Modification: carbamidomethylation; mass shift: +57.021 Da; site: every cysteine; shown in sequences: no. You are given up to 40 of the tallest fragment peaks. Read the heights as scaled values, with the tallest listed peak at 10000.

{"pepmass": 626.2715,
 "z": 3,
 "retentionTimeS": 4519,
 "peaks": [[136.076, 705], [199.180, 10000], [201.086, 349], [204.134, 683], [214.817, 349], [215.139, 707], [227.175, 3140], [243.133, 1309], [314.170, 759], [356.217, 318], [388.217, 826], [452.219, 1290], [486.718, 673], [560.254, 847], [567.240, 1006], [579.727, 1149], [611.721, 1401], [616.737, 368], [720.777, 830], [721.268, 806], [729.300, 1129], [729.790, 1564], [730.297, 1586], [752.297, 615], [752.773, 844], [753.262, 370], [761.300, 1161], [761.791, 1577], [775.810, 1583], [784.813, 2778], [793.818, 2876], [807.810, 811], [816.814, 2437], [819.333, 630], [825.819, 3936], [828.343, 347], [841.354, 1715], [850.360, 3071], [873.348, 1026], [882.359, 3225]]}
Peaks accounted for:
136.076: imm Y
199.180: a2
201.086: int. EA
204.134: y2
215.139: int. LE-CO
227.175: b2
243.133: int. LE
314.170: int. LEA
356.217: b3
388.217: y4-CH4SO
452.219: y4
567.240: y5
729.300: y13-CH4SO²⁺
730.297: y6
752.297: y13-H2O²⁺
752.773: y13-NH3²⁺
761.300: y13²⁺
793.818: y14-CH4SO²⁺
816.814: y14-H2O²⁺
825.819: y14²⁺
850.360: y15-CH4SO²⁺
873.348: y15-H2O²⁺
882.359: y15²⁺
Proposed sequence: ILEAIDSGYFYDTM[Oxidation]GK with a calcium ion in place of two protons (+37.947 Da) (unlocalised) (prob. 0.40)

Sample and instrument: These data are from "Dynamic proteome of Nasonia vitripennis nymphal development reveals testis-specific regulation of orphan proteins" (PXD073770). This sample is of Nasonia vitripennis origin. Tissues crushed in liquid nitrogen, lysed in PBS with 0.1% SDS and protease inhibitors; 15 µg short-run SDS-PAGE, single band in-gel reduced, alkylated, trypsin-digested; label-free nanoLC-MS/MS on Q Exactive HF. enzyme=trypsin. Instrument | Q Exactive HF.